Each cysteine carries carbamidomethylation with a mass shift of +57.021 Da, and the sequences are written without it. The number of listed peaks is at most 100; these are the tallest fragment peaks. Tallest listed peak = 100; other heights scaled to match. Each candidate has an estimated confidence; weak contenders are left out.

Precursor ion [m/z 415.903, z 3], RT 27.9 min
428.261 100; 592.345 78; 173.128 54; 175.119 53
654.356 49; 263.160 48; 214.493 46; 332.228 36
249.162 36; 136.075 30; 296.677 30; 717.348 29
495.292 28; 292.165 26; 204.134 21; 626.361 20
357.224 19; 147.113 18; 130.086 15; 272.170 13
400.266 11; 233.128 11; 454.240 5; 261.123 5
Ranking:
* SLRAPEPYKGK | 0.99
PTMs: none | Matched intensity: 77% | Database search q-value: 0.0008 | Measured neutral mass: 1244.687 Da | Order not fixed by the main ion series: S1-R3
Fragment assignments: 130.086 [y1-NH3] | 136.075 [Imm-Y] | 147.113 [y1] | 173.128 [a2] | 204.134 [y2] | 233.128 [internal-PY-CO] | 261.123 [internal-PY] | 263.160 [b5²⁺] | 292.165 [internal-YK] | 296.677 [y5²⁺] | 332.228 [y3] | 357.224 [b3] | 400.266 [a4] | 428.261 [b4] | 454.240 [internal-RAPE] | 495.292 [y4] | 592.345 [y5] | 626.361 [a6] | 654.356 [b6]

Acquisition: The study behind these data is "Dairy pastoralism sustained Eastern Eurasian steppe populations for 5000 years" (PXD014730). The digestion used trypsin. The experiment used Q Exactive as its mass spectrometer.